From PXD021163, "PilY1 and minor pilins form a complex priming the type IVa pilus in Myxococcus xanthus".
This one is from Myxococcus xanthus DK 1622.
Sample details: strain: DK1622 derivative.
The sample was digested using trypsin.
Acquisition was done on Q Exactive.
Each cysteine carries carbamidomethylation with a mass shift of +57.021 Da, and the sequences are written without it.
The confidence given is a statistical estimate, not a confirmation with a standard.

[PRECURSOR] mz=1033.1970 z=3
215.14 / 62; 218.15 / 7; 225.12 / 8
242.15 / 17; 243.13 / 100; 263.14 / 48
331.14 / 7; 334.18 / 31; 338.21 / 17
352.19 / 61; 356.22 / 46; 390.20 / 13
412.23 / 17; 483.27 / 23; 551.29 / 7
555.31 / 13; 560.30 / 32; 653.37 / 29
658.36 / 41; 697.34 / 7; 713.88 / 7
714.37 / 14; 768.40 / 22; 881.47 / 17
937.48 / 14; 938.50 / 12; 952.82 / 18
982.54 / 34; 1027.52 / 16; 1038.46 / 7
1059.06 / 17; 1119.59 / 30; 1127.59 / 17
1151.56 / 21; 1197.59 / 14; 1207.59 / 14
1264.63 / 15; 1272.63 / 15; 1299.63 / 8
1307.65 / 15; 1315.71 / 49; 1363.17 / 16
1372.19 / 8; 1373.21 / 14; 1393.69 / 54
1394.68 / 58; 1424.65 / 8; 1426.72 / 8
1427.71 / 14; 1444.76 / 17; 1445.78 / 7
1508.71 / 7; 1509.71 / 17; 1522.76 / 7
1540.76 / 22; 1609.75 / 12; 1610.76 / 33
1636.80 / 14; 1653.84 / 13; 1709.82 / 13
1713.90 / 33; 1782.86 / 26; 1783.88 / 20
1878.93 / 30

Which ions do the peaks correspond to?
a2 215.14
y2 218.15
b2-H2O 225.12
int. IQ 242.15
b2 243.13
b3-H2O 338.21
b3 356.22
int. LEF 390.20
y4 412.23
y5 483.27
y11-H2O++ 551.29
b5 555.31
y11++ 560.30
y7 653.37
y13++ 658.36
b12++ 697.34
y14-H2O++ 713.88
y14-NH3++ 714.37
y8 768.40
y9 881.47
y10 982.54
parent-NH3+++ 1027.52
b9 1038.46
y20++ 1059.06
y11 1119.59
y21++ 1127.59
b10 1151.56
b11 1264.63
b23-NH3++ 1299.63
y24++ 1307.65
y13 1315.71
b25-H2O++ 1363.17
b25++ 1372.19
b12 1393.69
y14-H2O 1426.72
y14-NH3 1427.71
y14 1444.76
b13-H2O 1522.76
b13 1540.76
b14-NH3 1636.80
b14 1653.84
b15 1782.86

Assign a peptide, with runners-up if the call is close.
EIIQAECHGLLEFIEPVHTLDAVAGHAK
Conf.: confident, 99%

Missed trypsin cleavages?
None.